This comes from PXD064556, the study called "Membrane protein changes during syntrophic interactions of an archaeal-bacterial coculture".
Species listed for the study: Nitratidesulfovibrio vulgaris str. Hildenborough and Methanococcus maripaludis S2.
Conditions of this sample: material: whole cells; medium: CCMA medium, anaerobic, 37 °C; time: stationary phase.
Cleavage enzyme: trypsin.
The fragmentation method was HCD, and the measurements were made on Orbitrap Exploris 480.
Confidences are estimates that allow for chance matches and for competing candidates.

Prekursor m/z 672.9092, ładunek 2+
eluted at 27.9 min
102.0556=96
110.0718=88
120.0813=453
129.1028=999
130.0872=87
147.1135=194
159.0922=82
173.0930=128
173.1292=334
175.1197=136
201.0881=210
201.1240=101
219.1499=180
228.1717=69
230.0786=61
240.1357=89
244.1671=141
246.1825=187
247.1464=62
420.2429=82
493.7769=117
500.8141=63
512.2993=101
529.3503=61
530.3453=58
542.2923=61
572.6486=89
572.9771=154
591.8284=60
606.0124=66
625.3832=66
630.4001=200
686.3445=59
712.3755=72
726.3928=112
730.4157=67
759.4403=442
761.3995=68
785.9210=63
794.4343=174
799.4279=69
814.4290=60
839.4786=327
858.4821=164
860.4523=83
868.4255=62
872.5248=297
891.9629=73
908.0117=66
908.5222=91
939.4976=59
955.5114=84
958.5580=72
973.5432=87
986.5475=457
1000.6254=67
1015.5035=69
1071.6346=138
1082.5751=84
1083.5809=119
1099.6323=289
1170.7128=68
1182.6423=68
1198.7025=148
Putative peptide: AVDRGAGVLFIVK
Probability correct: 99%
Elemental formula: C62H105N17O16 | Theoretical neutral mass: 1343.7925 Da | Error: +8.4 ppm | Share of listed intensity explained: 43% | Backbone bonds with an ion: 6 of 12 | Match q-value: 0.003 | Protein match: phosphoenolpyruvate--glycerone phosphotransferase (DVU_0979, Q72DF0) | Observed mass: 1343.804 Da | Order taken from the database: A1-D3, R4-V8
Assigned peaks:
m/z 129.1028: y1-18
m/z 986.5475: b10
m/z 120.0813: Imm-F
m/z 839.4786: b9
m/z 1099.6323: b11
m/z 147.1135: y1
m/z 246.1825: y2
m/z 1198.7025: b12
m/z 1071.6346: a11
m/z 493.7769: b10(2+)
m/z 726.3928: b8
m/z 130.0872: y1-17
m/z 420.2429: b9(2+)
m/z 958.5580: a10
m/z 228.1717: y2-18
m/z 1170.7128: a12
m/z 530.3453: y10(2+)
Likely interfering peptide: AEVKEELSEKIETLQLR (3+, m/z 672.38): y1 175.1197, b2 201.0881, y4 529.3503, y5 630.4001, b6 686.3445, y6 759.4403, b7 799.4279, y7 872.5248, y8 1000.6254, b9 1015.5035